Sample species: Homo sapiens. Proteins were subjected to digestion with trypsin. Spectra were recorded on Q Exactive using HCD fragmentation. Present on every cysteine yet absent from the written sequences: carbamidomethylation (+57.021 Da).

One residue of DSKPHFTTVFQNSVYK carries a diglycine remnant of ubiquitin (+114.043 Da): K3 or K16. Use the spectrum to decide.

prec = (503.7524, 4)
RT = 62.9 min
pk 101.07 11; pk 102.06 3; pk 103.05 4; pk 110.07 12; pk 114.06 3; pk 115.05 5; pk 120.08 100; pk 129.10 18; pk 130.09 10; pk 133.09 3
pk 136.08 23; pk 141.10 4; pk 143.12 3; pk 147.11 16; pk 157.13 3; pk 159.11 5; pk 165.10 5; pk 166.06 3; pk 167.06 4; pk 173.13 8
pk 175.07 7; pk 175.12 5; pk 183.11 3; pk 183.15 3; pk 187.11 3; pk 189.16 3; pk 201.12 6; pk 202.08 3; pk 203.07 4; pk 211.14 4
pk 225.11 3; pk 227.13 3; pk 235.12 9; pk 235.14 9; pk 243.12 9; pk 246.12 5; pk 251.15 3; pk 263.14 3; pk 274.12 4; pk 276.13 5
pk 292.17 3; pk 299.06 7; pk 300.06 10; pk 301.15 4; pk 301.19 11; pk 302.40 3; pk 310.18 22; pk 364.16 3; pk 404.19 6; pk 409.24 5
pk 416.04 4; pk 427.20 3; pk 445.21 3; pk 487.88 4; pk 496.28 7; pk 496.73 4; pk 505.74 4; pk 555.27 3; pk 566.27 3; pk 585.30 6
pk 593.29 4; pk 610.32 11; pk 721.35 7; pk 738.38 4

A fit to y1 at 147.11, y2 at 310.18 and y4 at 496.28 is obtained with K3 and not with K16. site: K3 | peptide: DSK(gg)PHFTTVFQNSVYK.

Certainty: secure
Fragment assignments: 147.11 y1, 310.18 y2, 409.24 y3, 496.28 y4, 610.32 y5, 738.38 y6, 203.07 b2, 445.21 b3, 276.13 b6(3+), 129.10 y1-H2O, 130.09 y1-NH3, 292.17 y2-H2O, 593.29 y5-NH3, 721.35 y6-NH3, 585.30 y10-NH3(2+), 427.20 b3-H2O, 505.74 b8-H2O(2+), 555.27 b9-H2O(2+), 175.07 a2, 159.11 SV-CO internal, 173.13 TV-CO internal, 183.11 TV-H2O internal, 187.11 SV internal, 201.12 TV internal, 202.08 NS internal, 235.12 PH internal, 235.14 VY-CO internal, 263.14 VY internal, 301.15 NSV internal, 101.07 imm(Q), 110.07 imm(H), 120.08 imm(F), 136.08 imm(Y)